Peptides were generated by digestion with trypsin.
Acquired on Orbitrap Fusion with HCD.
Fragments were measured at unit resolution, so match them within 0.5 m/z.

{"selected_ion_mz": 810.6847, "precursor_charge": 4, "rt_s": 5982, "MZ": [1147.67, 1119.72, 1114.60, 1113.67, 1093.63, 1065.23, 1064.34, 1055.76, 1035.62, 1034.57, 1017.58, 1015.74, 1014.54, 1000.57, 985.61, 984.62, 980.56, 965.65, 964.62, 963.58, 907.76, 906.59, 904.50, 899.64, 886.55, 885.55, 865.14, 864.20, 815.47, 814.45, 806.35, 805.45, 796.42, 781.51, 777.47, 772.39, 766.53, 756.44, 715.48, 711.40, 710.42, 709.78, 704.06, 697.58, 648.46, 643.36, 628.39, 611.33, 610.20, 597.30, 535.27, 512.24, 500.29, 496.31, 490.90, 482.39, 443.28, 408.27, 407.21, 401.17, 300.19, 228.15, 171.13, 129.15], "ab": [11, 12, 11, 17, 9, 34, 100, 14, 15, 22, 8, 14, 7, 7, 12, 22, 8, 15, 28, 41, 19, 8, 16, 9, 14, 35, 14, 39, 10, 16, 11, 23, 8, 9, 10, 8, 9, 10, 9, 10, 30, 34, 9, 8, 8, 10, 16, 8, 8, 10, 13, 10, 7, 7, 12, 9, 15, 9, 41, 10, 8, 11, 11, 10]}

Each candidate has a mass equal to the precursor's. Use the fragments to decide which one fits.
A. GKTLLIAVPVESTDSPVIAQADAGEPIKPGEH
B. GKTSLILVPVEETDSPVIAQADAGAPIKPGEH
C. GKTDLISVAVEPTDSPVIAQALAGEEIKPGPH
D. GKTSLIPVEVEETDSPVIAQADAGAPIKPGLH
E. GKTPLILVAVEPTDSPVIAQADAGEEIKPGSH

The answer is C.

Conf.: 99%
Matched peaks: 407.21 is y4; 535.27 is y5 +K; 648.46 is y6 +I; 777.47 is y7 +E; 906.59 is y8 +E; 963.58 is y9 +G; 482.39 is y9 2+; 1034.57 is y10 +A; 1147.67 is y11 +L; 864.20 is y17 2+; 907.76 is y18 2+ +S; 1015.74 is y20 2+ +TD; 1064.34 is y21 2+ +P; 709.78 is y21 3+; 628.39 is b6; 715.48 is b7 +S; 814.45 is b8 +V; 885.55 is b9 +A; 443.28 is b9 2+; 984.62 is b10 +V; 1113.67 is b11 +E; 1017.58 is y10-NH3; 1119.72 is y22-H2O 2+; 611.33 is b6-NH3; 796.42 is b8-H2O; 408.27 is y4 isotope; 886.55 is b9 isotope; 964.62 is y9 isotope; 985.61 is b10 isotope; 1035.62 is y10 isotope; 1114.60 is b11 isotope